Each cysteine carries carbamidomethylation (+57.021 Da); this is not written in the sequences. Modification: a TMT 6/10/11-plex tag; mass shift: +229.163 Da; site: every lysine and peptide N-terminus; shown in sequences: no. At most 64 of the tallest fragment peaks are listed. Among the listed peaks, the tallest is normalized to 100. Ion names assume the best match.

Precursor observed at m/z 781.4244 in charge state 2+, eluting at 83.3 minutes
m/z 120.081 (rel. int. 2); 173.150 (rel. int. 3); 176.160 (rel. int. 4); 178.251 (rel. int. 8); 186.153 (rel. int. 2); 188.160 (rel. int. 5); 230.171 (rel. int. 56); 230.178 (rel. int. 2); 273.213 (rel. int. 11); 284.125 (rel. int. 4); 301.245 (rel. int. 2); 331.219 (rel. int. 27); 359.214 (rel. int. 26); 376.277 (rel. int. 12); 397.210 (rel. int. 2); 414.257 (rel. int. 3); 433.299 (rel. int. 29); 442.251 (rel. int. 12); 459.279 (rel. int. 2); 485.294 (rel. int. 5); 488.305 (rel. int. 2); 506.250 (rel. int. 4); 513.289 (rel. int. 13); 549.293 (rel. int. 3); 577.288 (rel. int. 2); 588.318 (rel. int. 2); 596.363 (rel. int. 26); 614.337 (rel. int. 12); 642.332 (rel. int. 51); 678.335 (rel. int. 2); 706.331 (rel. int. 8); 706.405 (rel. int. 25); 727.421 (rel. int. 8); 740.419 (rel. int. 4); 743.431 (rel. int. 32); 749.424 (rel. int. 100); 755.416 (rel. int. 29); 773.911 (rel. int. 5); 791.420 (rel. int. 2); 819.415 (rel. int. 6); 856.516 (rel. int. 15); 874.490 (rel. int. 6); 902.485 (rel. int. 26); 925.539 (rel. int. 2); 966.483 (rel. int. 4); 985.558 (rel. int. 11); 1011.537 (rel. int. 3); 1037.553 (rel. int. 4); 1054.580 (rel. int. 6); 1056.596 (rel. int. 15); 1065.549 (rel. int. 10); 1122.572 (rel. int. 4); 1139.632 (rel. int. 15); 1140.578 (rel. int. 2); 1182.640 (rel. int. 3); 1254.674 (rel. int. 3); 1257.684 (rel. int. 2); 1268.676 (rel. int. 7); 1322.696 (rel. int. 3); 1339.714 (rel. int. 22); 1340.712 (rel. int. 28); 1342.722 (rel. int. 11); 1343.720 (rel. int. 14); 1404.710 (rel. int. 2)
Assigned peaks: y1 +K (376.28), y2 +G (433.30), y3 +Y (596.36), y4 +F (743.43), y5 +I (856.52), y6 +E (985.56), y7 +A (1056.60), b1 +E (359.21), b2 +M[+15.9949] (506.25), b3 +A (577.29), b4 +E (706.33), b5 +I (819.42), b6 +F (966.48), y8-CH4SO (1139.63), b2-CH4SO (442.25), b3-CH4SO (513.29), b4-CH4SO (642.33), b5-CH4SO (755.42), b6-CH4SO (902.49), b7-CH4SO (1065.55), b8-CH4SO (1122.57), a1 (331.22), a3 (549.29), a4 (678.34), a5 (791.42), precursor-CH4SO^2 (749.42), F immonium (120.08), cleaved tag (230.17)
Top candidate: EM[+15.9949]AEIFYGK
Probability correct: 0.99
Modifications: oxidation on M2
Molecular formula: C66[13C]8H114N12[15N]2O20S
Matched intensity: 70%
Cleavages seen: 8 of 8
Protein match: S-adenosylmethionine decarboxylase proenzyme (speD, B8G177)
Taxon: Desulfitobacterium hafniense
Measured neutral mass: 1560.834 Da

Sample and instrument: This one is from Desulfitobacterium hafniense DCB-2. Conditions of this sample: strain: DCB-2; material: cells; extract: OFF-Gel peptide fraction; fraction: 02. For digestion, trypsin was used. MS/MS on Orbitrap Fusion Lumos, fragmentation by HCD.